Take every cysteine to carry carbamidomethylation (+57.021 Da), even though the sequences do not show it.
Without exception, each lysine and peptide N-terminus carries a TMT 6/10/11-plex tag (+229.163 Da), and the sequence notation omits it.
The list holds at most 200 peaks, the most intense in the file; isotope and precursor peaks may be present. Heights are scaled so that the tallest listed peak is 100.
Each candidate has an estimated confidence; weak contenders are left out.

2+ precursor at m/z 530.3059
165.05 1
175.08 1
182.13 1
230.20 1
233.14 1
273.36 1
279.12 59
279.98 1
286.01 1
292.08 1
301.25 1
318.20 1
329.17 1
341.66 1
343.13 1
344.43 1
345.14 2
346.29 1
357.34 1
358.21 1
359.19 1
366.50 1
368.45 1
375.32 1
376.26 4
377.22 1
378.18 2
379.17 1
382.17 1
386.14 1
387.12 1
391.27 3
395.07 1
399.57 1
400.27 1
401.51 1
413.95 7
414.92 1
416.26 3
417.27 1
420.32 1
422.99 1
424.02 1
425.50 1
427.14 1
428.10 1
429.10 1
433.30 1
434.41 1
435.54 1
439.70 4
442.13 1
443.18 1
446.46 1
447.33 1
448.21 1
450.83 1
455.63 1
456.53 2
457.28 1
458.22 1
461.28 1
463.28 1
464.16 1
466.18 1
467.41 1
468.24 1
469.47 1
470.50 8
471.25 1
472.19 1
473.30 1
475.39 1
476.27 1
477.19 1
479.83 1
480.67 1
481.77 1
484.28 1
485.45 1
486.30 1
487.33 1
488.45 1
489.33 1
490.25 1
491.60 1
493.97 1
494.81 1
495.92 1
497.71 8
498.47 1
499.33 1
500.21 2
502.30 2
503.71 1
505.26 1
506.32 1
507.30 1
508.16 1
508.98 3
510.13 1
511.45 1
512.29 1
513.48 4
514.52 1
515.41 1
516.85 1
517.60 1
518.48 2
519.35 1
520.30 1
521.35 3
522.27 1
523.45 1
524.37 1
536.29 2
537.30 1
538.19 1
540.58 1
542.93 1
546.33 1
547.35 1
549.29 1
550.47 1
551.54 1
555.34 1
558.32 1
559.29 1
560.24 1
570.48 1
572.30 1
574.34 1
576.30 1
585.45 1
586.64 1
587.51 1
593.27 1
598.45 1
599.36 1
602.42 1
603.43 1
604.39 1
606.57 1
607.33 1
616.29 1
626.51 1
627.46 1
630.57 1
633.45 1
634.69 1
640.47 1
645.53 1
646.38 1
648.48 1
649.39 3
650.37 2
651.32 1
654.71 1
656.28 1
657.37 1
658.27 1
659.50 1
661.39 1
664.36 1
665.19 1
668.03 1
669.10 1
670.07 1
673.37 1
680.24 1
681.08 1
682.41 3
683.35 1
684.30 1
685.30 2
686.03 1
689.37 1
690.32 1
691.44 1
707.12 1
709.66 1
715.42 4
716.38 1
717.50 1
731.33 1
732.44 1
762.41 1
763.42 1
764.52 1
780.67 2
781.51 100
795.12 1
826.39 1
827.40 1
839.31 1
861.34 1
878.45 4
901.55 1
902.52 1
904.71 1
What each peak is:
- y2, 279.12
- precursor-H2O++, 521.35
- b5, 682.41
- b5 13C, 683.35
- b6, 781.51
- b7, 878.45
Possible peptides: {"GQAPVVPY": "confident"}
Chemical formula: C47[13C]4H79N10[15N]O13
Monoisotopic mass: 1058.5963 Da
Explained intensity: 55%
Cleavages seen: 3 of 7
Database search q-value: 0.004
Measured neutral mass: 1058.597 Da
Termini: one end was not made by the enzyme
Order not shown by the fragments: G1-V5

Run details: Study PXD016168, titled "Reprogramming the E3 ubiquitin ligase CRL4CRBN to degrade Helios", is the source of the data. Species sampled: Homo sapiens. Sample details: run type: fraction series; strain: Jurkat; material: cells; health: T-cell acute lymphoblastic leukemia cell line; time: 4 hours; tmt channels: vehicle (DMSO) x3, ALV1 1 µM, ALV2 1 µM; fraction: 4. Protease: trypsin. Instrument: Orbitrap Fusion Lumos (fragmentation by CID). MS2 resolution: low (0.5 m/z tolerance).